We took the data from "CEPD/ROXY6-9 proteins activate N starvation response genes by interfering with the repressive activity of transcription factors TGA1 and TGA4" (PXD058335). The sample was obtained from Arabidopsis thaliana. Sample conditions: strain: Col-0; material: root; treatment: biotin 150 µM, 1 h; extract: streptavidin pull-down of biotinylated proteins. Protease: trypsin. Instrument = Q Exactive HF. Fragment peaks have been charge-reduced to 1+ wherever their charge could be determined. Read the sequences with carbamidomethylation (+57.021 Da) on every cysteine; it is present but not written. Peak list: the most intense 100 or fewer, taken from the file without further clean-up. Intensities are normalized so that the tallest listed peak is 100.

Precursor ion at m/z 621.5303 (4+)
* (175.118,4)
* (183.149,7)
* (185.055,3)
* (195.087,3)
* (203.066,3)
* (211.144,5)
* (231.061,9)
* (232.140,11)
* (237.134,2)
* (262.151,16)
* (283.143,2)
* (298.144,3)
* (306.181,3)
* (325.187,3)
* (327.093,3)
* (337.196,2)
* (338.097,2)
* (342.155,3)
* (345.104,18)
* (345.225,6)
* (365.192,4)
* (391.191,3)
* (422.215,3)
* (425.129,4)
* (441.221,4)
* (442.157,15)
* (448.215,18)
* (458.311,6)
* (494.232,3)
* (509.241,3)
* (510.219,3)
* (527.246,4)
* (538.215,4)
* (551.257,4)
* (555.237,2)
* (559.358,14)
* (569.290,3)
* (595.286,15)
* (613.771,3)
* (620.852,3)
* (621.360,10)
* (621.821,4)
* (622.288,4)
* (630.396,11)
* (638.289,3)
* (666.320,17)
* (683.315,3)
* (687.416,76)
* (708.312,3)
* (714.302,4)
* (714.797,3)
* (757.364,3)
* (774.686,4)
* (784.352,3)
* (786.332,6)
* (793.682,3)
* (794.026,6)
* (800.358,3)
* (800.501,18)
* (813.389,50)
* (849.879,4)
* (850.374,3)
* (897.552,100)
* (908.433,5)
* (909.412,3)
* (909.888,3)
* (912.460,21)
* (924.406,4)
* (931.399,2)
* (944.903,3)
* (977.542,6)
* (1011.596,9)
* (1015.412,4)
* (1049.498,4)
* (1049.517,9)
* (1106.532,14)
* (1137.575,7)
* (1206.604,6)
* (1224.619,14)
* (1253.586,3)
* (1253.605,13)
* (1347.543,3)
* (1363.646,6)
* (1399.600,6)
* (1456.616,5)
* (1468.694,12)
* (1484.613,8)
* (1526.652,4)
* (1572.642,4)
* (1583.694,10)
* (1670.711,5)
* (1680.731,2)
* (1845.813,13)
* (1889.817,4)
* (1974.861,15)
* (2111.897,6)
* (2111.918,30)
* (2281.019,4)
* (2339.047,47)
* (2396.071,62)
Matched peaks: 175.118 (y1 +R); 262.151 (y2 +S); 391.191 (y3 +E); 448.215 (y4 +G); 595.286 (y5 +F); 298.144 (y5++); 666.320 (y6 +A); 813.389 (y7 +F); 912.460 (y8 +V); 1049.517 (y9 +H); 1106.532 (y10 +G); 1253.605 (y11 +F); 1468.694 (y13 +SQ); 849.879 (y15++ +S[Formyl]D); 1845.813 (y16 +F); 1974.861 (y17 +E); 2111.918 (y18 +H); 2339.047 (y21 +GGI); 2396.071 (y22 +G); 509.241 (b6); 638.289 (b7 +E); 1015.412 (b10 +FS[Formyl]D); 786.332 (b15++); 1670.711 (b16 +V); 1363.646 (y12-H2O); 1680.731 (y15-H2O); 185.055 (internal-DS-H2O); 195.087 (internal-GH); 203.066 (internal-DS); 231.061 (internal-S[Formyl]D); 237.134 (internal-HV); 342.155 (internal-FGH); 365.192 (internal-GGIH); 441.221 (internal-FGHV); 850.374 (y15++ M+1)
Sequence: SGGGIHEFS[Formyl]DSQFGHVFAFGESR, probability 90%
Modifications: formylation on S9
Monoisotopic mass: 2482.0938 Da
Cleavages seen: 18 of 22
Precursor neutral mass: 2482.092 Da
Order taken from the database: G3-I5, S9-D10, S11-Q12